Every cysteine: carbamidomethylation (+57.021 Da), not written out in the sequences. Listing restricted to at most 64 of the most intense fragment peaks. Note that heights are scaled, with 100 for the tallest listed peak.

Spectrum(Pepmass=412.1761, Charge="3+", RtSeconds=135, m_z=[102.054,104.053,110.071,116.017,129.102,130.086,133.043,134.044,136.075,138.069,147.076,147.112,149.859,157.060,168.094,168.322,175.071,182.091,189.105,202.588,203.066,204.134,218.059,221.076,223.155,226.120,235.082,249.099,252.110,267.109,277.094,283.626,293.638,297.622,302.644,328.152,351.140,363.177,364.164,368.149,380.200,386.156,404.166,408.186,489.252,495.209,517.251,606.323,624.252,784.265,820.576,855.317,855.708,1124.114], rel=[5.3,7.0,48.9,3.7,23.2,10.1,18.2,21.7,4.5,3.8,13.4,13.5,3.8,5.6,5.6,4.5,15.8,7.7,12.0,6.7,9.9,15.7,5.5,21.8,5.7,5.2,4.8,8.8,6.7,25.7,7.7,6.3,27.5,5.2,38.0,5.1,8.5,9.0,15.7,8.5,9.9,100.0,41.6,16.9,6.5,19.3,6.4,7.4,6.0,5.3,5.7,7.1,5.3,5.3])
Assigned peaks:
m/z 102.054: imm. E
m/z 104.053: imm. M
m/z 110.071: imm. H
m/z 129.102: y1-H2O
m/z 130.086: y1-NH3
m/z 133.043: imm. C(cam)
m/z 147.112: y1
m/z 182.091: b3-NH3++
m/z 204.134: y2
m/z 226.120: b4++
m/z 297.622: b5-NH3++
m/z 363.177: b3-NH3
m/z 364.164: y3
m/z 380.200: b3
m/z 495.209: y4
m/z 624.252: y5
m/z 784.265: y6
m/z 855.317: y7
Peptide candidates:
1. KNHACEMCGK, very strong, 99%
Modifications: only the fixed ones
Elemental formula: C47H79N17O16S3
Theoretical neutral mass: 1233.5053 Da
Intensity explained: 32%
Bond coverage: 7 of 9
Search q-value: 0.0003
Stretches of unproven order: K1-H3

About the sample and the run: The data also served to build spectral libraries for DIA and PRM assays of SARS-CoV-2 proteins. The digest was prepared with trypsin. What were the spectra measured on? Orbitrap Fusion Lumos.